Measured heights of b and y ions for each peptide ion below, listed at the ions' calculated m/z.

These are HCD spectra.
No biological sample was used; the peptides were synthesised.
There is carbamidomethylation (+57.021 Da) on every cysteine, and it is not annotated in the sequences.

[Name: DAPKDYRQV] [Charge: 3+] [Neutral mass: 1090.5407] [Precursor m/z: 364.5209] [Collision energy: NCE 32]
M/Z  Int.  assignment
118.086  11  y1
187.071  12  b2
402.246  15  y3
404.719  11  y6²⁺
453.246  28  y7²⁺
565.309  100  y4
680.336  97  y5
808.431  48  y6
$$$$

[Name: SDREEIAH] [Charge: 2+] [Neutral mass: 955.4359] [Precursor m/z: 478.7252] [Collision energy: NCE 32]
M/Z  Int.  assignment
156.077  100  y1
203.066  1  b2
227.114  17  y2
340.198  1  y3
359.167  2  b3
377.696  5  y6²⁺
469.241  1  y4
488.210  3  b4
617.253  35  b5
730.337  26  b6
801.374  51  b7
$$$$

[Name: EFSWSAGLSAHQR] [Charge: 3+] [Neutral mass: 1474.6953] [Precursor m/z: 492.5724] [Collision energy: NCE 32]
M/Z  Int.  assignment
175.119  15  y1
220.622  6  y3²⁺
256.140  3  y4²⁺
277.118  10  b2
299.656  19  y5²⁺
303.178  16  y2
356.198  13  y6²⁺
364.150  2  b3
384.709  54  y7²⁺
420.228  41  y8²⁺
440.236  26  y3
463.744  100  y9²⁺
511.274  29  y4
556.783  13  y10²⁺
598.306  95  y5
600.299  20  y11²⁺
711.390  13  y6
768.411  53  y7
839.448  24  y8
926.480  44  y9
$$$$

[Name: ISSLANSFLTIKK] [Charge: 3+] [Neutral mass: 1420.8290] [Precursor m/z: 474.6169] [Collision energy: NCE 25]
M/Z  Int.  assignment
147.113  3  y1
201.123  17  b2
275.208  4  y2
288.155  3  b3
388.292  2  y3
418.766  1  y7²⁺
475.787  3  y8²⁺
489.340  7  y4
511.306  17  y9²⁺
567.848  13  y10²⁺
602.424  8  y5
611.364  57  y11²⁺
654.880  100  y12²⁺
673.352  1  b7
749.492  4  y6
836.524  5  y7
950.567  9  y8
1021.604  9  y9
$$$$

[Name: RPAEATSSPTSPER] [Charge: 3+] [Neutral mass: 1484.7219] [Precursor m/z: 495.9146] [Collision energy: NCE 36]
M/Z  Int.  assignment
175.119  24  y1
201.111  4  y3²⁺
227.624  1  b4²⁺
254.161  4  b2
263.143  4  b5²⁺
304.162  2  y2
313.666  5  b6²⁺
325.198  6  b3
343.677  31  y6²⁺
401.214  30  y3
454.241  35  b4
488.246  50  y4
525.278  39  b5
589.294  64  y5
626.326  19  b6
686.347  100  y6
713.358  20  b7
773.379  22  y7
800.390  26  b8
860.411  9  y8
$$$$

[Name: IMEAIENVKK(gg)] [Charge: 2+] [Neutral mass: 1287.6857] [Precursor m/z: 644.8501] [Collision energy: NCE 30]
M/Z  Int.  assignment
245.132  77  b2
261.156  41  y1
374.174  30  b3
389.251  52  y2
445.212  46  b4
488.319  19  y3
588.308  28  y9²⁺
602.362  42  y4
731.405  93  y5
844.489  56  y6
915.526  62  y7
1044.568  100  y8
1175.609  24  y9
$$$$

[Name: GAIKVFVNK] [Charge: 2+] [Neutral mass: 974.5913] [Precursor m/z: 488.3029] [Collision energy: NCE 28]
M/Z  Int.  assignment
129.066  11  b2
147.113  41  y1
242.150  12  b3
261.156  52  y2
360.224  17  y3
367.732  36  y6²⁺
370.245  10  b4
424.274  53  y7²⁺
459.792  13  y8²⁺
469.313  43  b5
507.293  46  y4
606.361  100  y5
616.382  42  b6
715.450  49  b7
734.456  95  y6
829.493  14  b8
847.540  26  y7
$$$$

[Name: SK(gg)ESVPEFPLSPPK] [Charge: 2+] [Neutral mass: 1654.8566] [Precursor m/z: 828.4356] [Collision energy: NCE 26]
M/Z  Int.  assignment
244.166  2  y2
330.177  10  b2
341.218  23  y3
428.250  4  y4
459.220  13  b3
546.252  4  b4
599.329  2  y11²⁺
638.387  11  y6
645.320  43  b5
784.920  2  y13²⁺
785.456  6  y7
871.416  1  b7
914.498  2  y8
1011.551  100  y9
1018.484  4  b8
1110.619  8  y10
1197.651  16  y11
1228.621  1  b10
1315.653  7  b11
1326.694  19  y12
$$$$

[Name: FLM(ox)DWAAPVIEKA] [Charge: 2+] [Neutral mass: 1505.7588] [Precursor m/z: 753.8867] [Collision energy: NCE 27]
M/Z  Int.  assignment
218.150  38  y2
261.160  43  b2
347.193  37  y3
408.195  49  b3
460.277  32  y4
523.222  39  b4
623.810  31  y11²⁺
656.398  96  y6
680.352  18  y12²⁺
709.301  12  b5
727.435  72  y7
780.339  21  b6
798.472  100  y8
851.376  25  b7
984.551  42  y9
1099.578  63  y10
1246.614  33  y11
$$$$

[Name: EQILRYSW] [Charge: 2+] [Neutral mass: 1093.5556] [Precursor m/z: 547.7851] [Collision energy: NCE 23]
M/Z  Int.  assignment
205.097  100  y1
258.108  27  b2
292.129  26  y2
371.193  9  b3
419.235  10  y6²⁺
445.740  6  b7²⁺
455.193  8  y3
611.294  53  y4
640.378  5  b5
724.378  55  y5
803.441  7  b6
837.462  57  y6
890.473  45  b7
$$$$